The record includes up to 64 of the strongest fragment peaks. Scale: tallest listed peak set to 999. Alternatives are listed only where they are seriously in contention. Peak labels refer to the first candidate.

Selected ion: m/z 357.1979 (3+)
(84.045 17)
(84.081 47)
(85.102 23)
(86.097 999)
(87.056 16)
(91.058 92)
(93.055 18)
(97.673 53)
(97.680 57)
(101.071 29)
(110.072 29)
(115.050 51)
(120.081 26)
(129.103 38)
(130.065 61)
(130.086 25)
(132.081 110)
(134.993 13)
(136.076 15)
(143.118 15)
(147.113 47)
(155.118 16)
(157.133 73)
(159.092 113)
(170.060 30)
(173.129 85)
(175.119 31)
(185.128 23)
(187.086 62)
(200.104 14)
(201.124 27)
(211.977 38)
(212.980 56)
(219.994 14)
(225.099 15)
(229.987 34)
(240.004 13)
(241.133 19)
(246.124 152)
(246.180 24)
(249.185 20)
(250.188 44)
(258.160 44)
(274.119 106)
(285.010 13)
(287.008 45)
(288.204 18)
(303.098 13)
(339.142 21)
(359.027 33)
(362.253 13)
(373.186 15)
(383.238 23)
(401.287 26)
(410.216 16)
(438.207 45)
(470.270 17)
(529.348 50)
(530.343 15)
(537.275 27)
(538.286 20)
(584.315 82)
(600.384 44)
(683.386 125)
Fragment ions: 147.113 [y1]; 246.180 [y2]; 383.238 [y3]; 470.270 [y4]; 584.315 [y5]; 683.386 [y6]; 201.124 [b2]; 129.103 [y1-18]; 130.086 [y1-17]; 173.129 [a2]; 225.099 [internal-SH]; 246.124 [internal-SW-28]; 274.119 [internal-SW]; 339.142 [internal-NSH]; 373.186 [internal-SWV]; 438.207 [internal-VNSH]; 84.081 [Imm-K-17]; 86.097 [Imm-L/I]; 87.056 [Imm-N]; 110.072 [Imm-H]; 159.092 [Imm-W]
Leading candidate: LSWVNSHVK, probability 99%
Mass error: +0.2 ppm
From protein: Ribosomal protein S9 (LtaPh_2314400, A0A640KID9)
Protein positions: 36-44
Organism: Leishmania tarentolae
Observed mass: 1068.572 Da

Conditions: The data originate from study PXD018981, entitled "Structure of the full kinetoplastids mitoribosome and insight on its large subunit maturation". The study covers Leishmania tarentolae and Trypanosoma cruzi cruzi. Proteins were digested with trypsin. Acquisition details: instrument Q Exactive, fragmentation HCD.